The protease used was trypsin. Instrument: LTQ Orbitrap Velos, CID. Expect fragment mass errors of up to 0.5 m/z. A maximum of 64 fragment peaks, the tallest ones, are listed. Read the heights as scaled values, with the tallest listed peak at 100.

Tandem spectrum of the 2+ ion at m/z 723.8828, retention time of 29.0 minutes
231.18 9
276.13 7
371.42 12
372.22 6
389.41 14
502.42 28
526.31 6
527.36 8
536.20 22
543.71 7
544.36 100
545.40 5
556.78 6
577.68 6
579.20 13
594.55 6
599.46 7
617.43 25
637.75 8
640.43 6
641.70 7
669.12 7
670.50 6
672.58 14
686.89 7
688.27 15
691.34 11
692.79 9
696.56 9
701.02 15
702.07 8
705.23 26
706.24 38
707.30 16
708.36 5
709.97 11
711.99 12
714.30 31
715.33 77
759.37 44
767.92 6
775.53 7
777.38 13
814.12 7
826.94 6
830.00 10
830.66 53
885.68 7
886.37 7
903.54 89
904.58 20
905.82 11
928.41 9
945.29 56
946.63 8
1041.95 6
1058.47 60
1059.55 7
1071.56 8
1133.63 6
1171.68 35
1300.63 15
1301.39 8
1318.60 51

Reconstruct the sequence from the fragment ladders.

The uncharged mass of the precursor at m/z 723.8828 (2+) is 1445.751 Da.

Here is the y series, read from the C-terminus and starting from water plus a proton (19.018):
y(n) 544.36: +525.34 = a gap (residues unknown)
y(n) 672.58: +128.22 = K/Q
y(n) 759.37: +86.79 = S
y(n) 830.66: +71.29 = A
y(n) 945.29: +114.63 = D
y(n) 1058.47: +113.18 = L/I
y(n) 1171.68: +113.21 = L/I
y(n) 1318.60: +146.92 = F
Going from the last y ion to the whole peptide (MH+): 128.16 = K/Q

b series, read from the N-terminus, starting from a proton (1.007):
b2 276.13: +275.12 = possibly C(+57.02) + D, or F + K/Q, or K/Q + M(+15.99)
b3 389.41: +113.28 = L/I
b4 502.42: +113.01 = L/I
b5 617.43: +115.01 = D
b6 688.27: +70.84 = A
b7 775.53: +87.26 = S
b8 903.54: +128.01 = K/Q
b10 1071.56: +168.02 = possibly A + P
b12 1300.63: +229.07 = possibly D + N, or K/Q + T
Last b -> MH+ - H2O (whole peptide): 128.12 = K/Q

That gives (K/Q)FLLDAS(K/Q)<168.02><229.07>(K/Q); these steps do not settle the rest. L = Leu or Ile.

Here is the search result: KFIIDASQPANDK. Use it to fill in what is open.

168.02 = PA (calculated 168.090)
229.07 = ND (calculated 229.070)
The peptide's calculated mass is 1445.751 Da.

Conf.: high, 99%
Fragment matches:
  276.13 b2
  371.42 b3-H2O or y7-H2O++
  389.41 b3
  502.42 b4
  526.31 y5-H2O
  527.36 y5-NH3 or b10-H2O++
  544.36 y5
  545.40 y5 M+1
  599.46 b5-H2O
  617.43 b5
  670.50 b6-H2O
  672.58 y6
  688.27 b6
  715.33 parent-H2O++
  759.37 y7
  775.53 b7
  830.66 y8
  885.68 b8-H2O
  903.54 b8
  904.58 b8 M+1
  928.41 y9-NH3
  945.29 y9
  1058.47 y10
  1059.55 y10 M+1
  1071.56 b10
  1171.68 y11
  1300.63 b12
  1318.60 y12